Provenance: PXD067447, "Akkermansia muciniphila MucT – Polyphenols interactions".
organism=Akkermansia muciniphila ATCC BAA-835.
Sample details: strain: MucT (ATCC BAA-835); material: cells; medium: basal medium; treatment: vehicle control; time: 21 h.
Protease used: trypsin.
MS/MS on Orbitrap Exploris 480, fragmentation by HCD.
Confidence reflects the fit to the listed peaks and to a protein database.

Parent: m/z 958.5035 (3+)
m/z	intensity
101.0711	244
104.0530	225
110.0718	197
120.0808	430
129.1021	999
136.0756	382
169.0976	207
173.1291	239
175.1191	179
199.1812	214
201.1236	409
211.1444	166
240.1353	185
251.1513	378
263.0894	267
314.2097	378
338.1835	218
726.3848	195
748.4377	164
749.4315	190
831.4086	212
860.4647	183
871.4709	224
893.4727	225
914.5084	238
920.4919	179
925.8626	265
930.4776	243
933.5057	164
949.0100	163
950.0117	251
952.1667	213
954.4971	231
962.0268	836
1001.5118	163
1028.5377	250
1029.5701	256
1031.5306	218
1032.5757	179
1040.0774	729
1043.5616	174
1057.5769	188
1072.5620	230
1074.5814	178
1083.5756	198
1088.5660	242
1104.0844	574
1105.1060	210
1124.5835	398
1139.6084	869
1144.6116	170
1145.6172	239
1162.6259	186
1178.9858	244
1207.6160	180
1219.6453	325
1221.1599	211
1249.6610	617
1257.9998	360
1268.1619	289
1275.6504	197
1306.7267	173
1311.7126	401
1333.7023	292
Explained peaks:
m/z 101.0711: immonium Q
m/z 104.0530: immonium M
m/z 136.0756: immonium Y
m/z 175.1191: y1
m/z 263.0894: b2
m/z 962.0268: y18²⁺
m/z 1040.0774: y20²⁺
m/z 1043.5616: y10
m/z 1104.0844: y21²⁺
m/z 1139.6084: y22²⁺
m/z 1207.6160: b23-H2O²⁺
m/z 1221.1599: y23²⁺
m/z 1249.6610: y24²⁺
Top candidate: MMIGYAQGVPAIVERVDAACDKLGLPR, likely; else MMIGYAQGVPAIVERVDAACDKLGIPR, long shot
The I/L forms fit the peaks equally well.
Neutral mass: 2872.489 Da